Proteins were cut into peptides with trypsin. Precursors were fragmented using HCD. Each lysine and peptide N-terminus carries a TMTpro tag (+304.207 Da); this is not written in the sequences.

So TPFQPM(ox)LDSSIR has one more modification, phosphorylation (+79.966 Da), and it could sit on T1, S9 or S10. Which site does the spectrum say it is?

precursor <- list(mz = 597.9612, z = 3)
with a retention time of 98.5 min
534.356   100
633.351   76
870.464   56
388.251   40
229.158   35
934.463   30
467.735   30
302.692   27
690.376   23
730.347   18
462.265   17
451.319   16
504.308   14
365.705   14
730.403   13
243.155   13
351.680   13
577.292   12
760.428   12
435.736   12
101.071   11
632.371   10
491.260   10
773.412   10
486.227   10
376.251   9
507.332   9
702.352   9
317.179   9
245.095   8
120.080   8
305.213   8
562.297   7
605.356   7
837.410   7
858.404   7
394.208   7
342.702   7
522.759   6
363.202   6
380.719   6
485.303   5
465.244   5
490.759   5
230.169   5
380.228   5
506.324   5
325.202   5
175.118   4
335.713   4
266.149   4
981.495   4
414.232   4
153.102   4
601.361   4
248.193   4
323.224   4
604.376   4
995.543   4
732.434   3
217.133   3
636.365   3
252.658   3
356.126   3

Fits T1, not S9: y8++ at 467.735, y6 at 690.376 and y8 at 934.463. y8++ at 467.735, y6 at 690.376 and y8 at 934.463 will fit T1 but will not fit S10. T(ph)PFQPM(ox)LDSSIR, modified at T1.

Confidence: 99%
Identified fragments:
mz,ion
870.464,y8-CH4SO
934.463,y8
467.735,y8++
690.376,y6
730.347,b3
462.265,y4
577.292,y5
760.428,b4-H3PO4
435.736,y8-CH4SO++
101.071,Imm-Q
632.371,b3-H3PO4
773.412,y7-CH4SO
486.227,b1
702.352,a3
120.080,Imm-F
305.213,intact tag
837.410,y7
858.404,b4
522.759,y9-H2O++
485.303,b2-H3PO4
175.118,y1